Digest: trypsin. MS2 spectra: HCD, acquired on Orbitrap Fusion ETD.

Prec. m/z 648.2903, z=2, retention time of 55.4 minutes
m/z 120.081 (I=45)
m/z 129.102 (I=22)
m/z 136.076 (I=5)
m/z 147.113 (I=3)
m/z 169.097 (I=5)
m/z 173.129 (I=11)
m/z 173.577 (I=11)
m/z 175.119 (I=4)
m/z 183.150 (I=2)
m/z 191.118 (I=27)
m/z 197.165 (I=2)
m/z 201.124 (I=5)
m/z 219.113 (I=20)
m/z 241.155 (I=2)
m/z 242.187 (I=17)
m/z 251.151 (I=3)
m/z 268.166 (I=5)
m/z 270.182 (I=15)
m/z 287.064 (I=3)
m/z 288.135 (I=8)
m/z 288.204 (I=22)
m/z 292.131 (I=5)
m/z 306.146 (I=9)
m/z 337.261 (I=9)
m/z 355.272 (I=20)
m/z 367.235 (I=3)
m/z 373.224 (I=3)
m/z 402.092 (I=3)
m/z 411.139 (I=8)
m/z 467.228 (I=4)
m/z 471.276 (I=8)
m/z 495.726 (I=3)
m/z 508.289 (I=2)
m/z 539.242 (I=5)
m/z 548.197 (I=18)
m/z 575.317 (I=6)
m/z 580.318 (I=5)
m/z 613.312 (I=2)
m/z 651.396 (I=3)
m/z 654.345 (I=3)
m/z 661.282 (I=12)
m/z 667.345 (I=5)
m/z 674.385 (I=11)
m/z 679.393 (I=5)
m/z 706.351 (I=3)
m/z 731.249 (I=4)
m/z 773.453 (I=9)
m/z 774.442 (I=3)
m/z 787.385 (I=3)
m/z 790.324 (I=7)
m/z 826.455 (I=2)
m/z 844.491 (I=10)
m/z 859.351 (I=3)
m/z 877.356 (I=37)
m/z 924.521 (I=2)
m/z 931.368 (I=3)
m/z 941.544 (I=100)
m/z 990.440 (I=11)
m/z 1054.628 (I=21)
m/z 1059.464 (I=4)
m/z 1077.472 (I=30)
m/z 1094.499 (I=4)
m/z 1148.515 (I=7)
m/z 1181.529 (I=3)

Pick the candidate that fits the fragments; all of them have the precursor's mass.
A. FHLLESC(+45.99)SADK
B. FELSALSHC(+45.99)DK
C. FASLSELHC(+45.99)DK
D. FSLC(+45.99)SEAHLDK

FASLSELHC(+45.99)DK, option C.

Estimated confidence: very high
Peak annotations: 120.081 = imm. F, 877.356 = y7, 1077.472 = y9, 191.118 = a2, 129.102 = y1-H2O, 219.113 = b2, 548.197 = y4, 661.282 = y5, 990.440 = y8, 306.146 = b3, 411.139 = y3, 288.135 = b3-H2O, 1148.515 = y10, 790.324 = y6, 539.242 = y9++, 467.228 = int(SELH), 1059.464 = y9-H2O, 402.092 = int(HC(+45.99)D), 147.113 = y1, 859.351 = y7-H2O, 495.726 = y8++